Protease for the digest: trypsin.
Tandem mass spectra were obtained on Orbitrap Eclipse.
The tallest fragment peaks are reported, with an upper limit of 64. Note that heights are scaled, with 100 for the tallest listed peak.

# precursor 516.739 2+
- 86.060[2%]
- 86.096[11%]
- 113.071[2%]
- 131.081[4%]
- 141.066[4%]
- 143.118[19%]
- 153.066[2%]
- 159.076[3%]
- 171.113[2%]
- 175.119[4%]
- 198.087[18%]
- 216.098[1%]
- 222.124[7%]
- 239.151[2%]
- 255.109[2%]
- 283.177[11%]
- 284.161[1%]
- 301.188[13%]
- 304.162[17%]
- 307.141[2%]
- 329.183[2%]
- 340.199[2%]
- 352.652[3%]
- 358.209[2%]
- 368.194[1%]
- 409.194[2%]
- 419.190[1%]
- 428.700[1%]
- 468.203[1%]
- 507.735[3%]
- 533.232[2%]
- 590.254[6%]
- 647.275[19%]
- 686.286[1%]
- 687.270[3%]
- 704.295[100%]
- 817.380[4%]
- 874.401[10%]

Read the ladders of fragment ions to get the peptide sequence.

For the precursor at m/z 516.739 in charge state 2+, the neutral mass is 1031.463 Da.

With water plus a proton (19.018) as the starting point, the y ladder from the C-terminus reads:
y1 175.119: +156.101 = R
y2 304.162: +129.043 = E
y3 419.190: +115.028 = D
y4 533.232: +114.042 = N
y5 590.254: +57.022 = G
y6 647.275: +57.021 = G
y7 704.295: +57.020 = G
y8 817.380: +113.085 = L/I
y9 874.401: +57.021 = G
Taking the last y ion from MH+ leaves 158.07 = a gap that may be A + S, or G + T (this step gives no order)

b series, N-terminal end first, starting from the mass of a proton (1.007):
b2 159.076: +158.069 = a gap that may be A + S, or G + T (this step gives no order)
b3 216.098: +57.022 = G
b4 329.183: +113.085 = L/I

Together the steps give [gap 158.069]GLGGGNDER, with each open stretch written as its mass. I and L are not distinguished.

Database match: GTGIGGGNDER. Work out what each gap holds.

158.069 Da is GT, whose residues add up to 158.069.
Total: 1031.463 Da calculated, 1031.463 Da from the precursor.

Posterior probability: 99%
Matched peaks: 86.096 (immonium L/I); 131.081 (a2); 141.066 (b2-18); 143.118 (internal-GI-28); 159.076 (b2); 171.113 (internal-GI); 175.119 (y1); 198.087 (b3-18); 216.098 (b3); 301.188 (a4); 304.162 (y2); 329.183 (b4); 352.652 (y7^2+); 368.194 (b5-18); 409.194 (y8^2+); 419.190 (y3); 428.700 (y9-18^2+); 507.735 (precursor-18^2+); 533.232 (y4); 590.254 (y5); 647.275 (y6); 686.286 (y7-18); 687.270 (y7-17); 704.295 (y7); 817.380 (y8); 874.401 (y9)